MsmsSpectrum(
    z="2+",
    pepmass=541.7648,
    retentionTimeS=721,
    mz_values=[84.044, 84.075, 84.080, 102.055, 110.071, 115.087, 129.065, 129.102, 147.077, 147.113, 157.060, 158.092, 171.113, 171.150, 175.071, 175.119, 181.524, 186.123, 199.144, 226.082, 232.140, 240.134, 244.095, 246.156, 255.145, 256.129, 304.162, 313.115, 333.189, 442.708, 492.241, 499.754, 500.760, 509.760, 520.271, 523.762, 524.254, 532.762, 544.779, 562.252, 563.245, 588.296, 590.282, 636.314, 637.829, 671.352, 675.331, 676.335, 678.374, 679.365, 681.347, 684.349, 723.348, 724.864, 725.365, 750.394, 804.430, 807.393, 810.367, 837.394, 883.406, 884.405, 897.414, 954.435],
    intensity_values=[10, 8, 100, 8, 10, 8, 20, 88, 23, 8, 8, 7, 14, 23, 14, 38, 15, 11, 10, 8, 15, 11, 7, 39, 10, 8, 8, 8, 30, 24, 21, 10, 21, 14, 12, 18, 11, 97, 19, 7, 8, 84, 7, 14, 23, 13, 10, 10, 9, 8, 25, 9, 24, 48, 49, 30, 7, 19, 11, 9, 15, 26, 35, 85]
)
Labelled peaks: 175.12 [y1]; 246.16 [y2]; 636.31 [y5]; 723.35 [y6]; 810.37 [y7]; 897.41 [y8]; 954.44 [y9]; 186.12 [b2]; 158.09 [y1-NH3]; 255.15 [b3-H2O]; 256.13 [b3-NH3]; 532.76 [precursor-H2O++]; 84.04 [immonium E-H2O]; 84.08 [immonium K-NH3]; 102.06 [immonium E]
Candidate: KGSSSFNEAR
How sure: secure
PTMs: none | Calculated monoisotopic mass: 1081.5152 Da | Precursor mass error: -0.2 ppm | Backbone bonds with an ion: 7 of 9

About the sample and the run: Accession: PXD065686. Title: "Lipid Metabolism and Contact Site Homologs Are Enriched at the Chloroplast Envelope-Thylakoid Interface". The sample analysed here came from Lathyrus oleraceus. Pea chloroplasts were lysed, and membranes were separated on discontinuous then continuous sucrose gradients. Fractions were TCA-precipitated, gel-loaded and digested in-gel with trypsin. Peptides were run by nano-LC-MS/MS on a CSH C18 column with an Orbitrap Eclipse and searched with Mascot. Sample details: material: chloroplast membrane fraction; extract: sucrose gradient membrane fraction, in-gel tryptic digest. The digesting enzyme was trypsin. Mass spectrometer used: Orbitrap Eclipse.